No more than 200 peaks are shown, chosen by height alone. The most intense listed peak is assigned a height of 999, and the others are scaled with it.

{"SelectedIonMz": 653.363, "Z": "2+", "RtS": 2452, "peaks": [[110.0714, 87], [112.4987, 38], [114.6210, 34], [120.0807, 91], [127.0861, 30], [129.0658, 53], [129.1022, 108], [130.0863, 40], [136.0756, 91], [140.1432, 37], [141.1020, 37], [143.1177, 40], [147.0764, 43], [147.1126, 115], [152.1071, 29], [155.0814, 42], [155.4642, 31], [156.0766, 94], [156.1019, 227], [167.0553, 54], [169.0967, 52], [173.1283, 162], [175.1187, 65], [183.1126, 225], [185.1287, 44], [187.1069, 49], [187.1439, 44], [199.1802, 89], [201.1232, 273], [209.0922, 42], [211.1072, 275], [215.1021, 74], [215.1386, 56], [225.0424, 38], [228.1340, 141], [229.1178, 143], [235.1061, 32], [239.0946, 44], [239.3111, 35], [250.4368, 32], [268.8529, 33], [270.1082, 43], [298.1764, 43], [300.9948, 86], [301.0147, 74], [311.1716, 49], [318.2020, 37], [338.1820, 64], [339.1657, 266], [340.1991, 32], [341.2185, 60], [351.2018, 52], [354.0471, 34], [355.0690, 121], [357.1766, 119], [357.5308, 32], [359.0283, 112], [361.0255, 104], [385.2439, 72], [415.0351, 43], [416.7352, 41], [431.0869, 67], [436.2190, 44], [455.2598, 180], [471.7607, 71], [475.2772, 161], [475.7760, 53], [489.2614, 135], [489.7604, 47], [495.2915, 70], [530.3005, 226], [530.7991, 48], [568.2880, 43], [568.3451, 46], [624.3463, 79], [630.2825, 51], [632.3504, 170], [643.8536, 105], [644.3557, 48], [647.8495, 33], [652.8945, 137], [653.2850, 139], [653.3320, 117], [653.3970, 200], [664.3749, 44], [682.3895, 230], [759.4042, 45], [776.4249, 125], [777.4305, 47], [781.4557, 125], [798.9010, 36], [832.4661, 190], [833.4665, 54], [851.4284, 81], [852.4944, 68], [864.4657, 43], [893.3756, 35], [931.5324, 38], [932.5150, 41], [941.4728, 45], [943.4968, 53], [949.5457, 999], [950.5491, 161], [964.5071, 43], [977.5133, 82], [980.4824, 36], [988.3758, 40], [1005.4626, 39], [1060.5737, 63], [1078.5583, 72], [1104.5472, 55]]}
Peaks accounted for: y2 +K[Lactyl]V (318.2020) | y3 +H (455.2598) | y4 +L (568.3451) | y5 +N (682.3895) | y6 +V (781.4557) | y7 +A (852.4944) | y8 +P (949.5457) | y8^2+ (475.2772) | b2 +EV (229.1178) | b3 +Q (357.1766) | y8-17 (932.5150) | y9-17 (1060.5737) | b2-18 (211.1072) | b3-18 (339.1657) | b4-18 (436.2190) | a2 (201.1232) | int. PAVNL (495.2915) | int. PAVNLH (632.3504) | Imm-H (110.0714) | y8^2+ isotope (475.7760) | y8 isotope (950.5491)
Peptide: EVQPAVNLHK[Lactyl]V (high, 90%)
Calculated mass: 1304.7088 Da; Backbone bonds with an ion: 8 of 10; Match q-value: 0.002; Protein match: Peroxisomal multifunctional enzyme type 2 (LOC113212460, A0A6J1T0A3); Protein positions: 591-601; Observed mass: 1304.711 Da; Cleavage: one end was not made by the enzyme

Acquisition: The origin of the sample is Frankliniella sp. BIOUG14947-G11. Experimental condition: material: whole insect; extract: anti-lactyllysine immunoaffinity enrichment. The proteins underwent trypsin digestion. The peptide ions were fragmented by HCD; the mass spectrometer was Q Exactive HF.